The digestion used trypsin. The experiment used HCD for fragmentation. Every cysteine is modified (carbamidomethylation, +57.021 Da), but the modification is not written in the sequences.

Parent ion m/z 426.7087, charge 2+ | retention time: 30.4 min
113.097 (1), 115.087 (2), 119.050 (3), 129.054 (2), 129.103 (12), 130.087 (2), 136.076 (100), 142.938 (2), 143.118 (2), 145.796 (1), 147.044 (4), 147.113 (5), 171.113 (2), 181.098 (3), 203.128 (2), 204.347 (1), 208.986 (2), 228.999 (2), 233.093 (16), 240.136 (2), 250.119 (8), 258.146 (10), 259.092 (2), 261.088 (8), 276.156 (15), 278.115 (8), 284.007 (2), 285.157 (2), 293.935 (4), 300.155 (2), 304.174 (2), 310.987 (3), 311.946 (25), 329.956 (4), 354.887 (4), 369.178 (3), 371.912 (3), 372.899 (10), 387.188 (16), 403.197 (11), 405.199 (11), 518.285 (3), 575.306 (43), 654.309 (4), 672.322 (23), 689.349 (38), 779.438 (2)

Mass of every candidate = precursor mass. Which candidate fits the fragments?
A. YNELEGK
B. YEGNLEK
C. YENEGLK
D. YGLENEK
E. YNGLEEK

E

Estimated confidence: secure, 99%
Ion assignments: 129.103: y1-H2O; 130.087: y1-NH3; 136.076: immonium Y; 143.118: int. GL-CO; 147.113: y1; 171.113: int. GL; 250.119: a2; 258.146: y2-H2O; 259.092: int. EE; 261.088: b2-NH3; 276.156: y2; 278.115: b2; 285.157: int. NGL; 300.155: int. GLE; 387.188: y3-H2O; 405.199: y3; 518.285: y4; 575.306: y5; 672.322: y6-NH3; 689.349: y6